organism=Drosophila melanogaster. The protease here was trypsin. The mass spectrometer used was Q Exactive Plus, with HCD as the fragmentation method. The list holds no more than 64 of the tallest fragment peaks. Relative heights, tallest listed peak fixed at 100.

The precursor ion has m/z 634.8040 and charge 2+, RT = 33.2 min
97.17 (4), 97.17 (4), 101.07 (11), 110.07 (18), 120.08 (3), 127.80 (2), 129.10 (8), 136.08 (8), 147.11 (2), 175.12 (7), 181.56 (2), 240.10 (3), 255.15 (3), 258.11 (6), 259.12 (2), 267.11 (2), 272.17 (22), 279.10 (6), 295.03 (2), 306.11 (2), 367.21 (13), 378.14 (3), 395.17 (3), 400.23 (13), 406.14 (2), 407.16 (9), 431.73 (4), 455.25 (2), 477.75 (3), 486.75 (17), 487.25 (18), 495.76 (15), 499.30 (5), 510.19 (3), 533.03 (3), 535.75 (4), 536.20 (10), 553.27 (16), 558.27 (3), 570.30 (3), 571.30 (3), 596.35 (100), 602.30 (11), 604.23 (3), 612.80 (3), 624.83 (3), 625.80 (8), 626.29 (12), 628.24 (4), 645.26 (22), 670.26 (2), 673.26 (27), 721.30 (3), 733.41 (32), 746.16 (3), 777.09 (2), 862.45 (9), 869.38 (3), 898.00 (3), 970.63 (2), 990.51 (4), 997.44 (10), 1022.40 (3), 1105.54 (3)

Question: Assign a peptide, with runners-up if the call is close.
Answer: YDQEHPVQPR
P(correct): 99%

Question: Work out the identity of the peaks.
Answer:
175.12  y_1
272.17  y_2
400.23  y_3
499.30  y_4
596.35  y_5
733.41  y_6
367.21  y_6^2
862.45  y_7
431.73  y_7^2
990.51  y_8
495.76  y_8^2
1105.54  y_9
553.27  y_9^2
279.10  b_2
407.16  b_3
536.20  b_4
673.26  b_5
869.38  b_7
997.44  b_8
255.15  y_2-17
486.75  y_8-18^2
487.25  y_8-17^2
645.26  a_5
625.80  parent-18^2
626.29  parent-17^2
240.10  internal QE-18
258.11  internal QE
267.11  internal EH
395.17  internal QEH
510.19  internal DQEH
101.07  immonium Q
110.07  immonium H
136.08  immonium Y

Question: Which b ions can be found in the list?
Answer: b2, b3, b4, b5, b7 and b8.